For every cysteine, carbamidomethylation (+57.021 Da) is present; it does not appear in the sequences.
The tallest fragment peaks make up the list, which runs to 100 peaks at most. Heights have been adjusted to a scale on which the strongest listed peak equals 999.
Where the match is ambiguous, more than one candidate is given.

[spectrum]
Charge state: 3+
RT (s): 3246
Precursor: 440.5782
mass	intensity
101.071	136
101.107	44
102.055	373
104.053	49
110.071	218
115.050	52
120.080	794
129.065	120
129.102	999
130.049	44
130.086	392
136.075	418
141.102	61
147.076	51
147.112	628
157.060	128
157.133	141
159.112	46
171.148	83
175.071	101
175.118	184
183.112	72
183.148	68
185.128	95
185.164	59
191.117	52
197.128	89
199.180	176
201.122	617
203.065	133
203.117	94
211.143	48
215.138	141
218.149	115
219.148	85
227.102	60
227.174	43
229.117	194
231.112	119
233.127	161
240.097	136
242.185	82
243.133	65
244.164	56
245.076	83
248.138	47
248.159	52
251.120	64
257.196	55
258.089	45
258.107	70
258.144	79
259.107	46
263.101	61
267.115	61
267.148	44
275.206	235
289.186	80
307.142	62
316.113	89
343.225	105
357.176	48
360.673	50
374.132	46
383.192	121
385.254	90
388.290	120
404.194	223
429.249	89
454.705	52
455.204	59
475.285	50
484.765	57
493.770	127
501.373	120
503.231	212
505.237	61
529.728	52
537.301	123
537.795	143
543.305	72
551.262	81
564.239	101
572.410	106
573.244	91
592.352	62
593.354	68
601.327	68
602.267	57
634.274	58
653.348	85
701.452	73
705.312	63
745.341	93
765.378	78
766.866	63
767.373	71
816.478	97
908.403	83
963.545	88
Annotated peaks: y1-H2O = 129.102 | immonium F = 120.080 | y1 = 147.112 | a2 = 201.122 | y1-NH3 = 130.086 | immonium E = 102.055 | y2 = 275.206 | b2 = 229.117 | y9-NH3++ = 537.795 | immonium Q = 101.071 | y9-H2O++ = 537.301 | y3 = 388.290 | y4 = 501.373 | y5 = 572.410 | y7 = 816.478 | int. DEA = 316.113 | y8 = 963.545 | y6 = 701.452 | y2-H2O = 257.196 | b3 = 357.176 | immonium K = 101.107
Candidate: VEQFDEALIKK (prob. 99%)
Modified residues: none | Elemental formula: C60H98N14O19 | Calculated monoisotopic mass: 1318.7133 Da | Mass error: -0.4 ppm | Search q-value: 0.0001 | Source protein: E1 ubiquitin-activating enzyme (uba1, A0A671UQN0) | Residues: 408-418 | Organism: Sparus aurata | Observed mass: 1318.713 Da | Order not shown by the fragments: V1-E2
Likely also present: SDIPYGHFPCK, 3+, precursor 440.87. Ions: b2 = 203.065 | y2 = 307.142 | y3 = 404.194 | y4 = 551.262 | y6 = 745.341 | y7 = 908.403

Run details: Source species: Sparus aurata. Recorded for this sample: material: skin mucus; treatment: hypoxia. The sample was digested using trypsin. Source instrument: Q Exactive.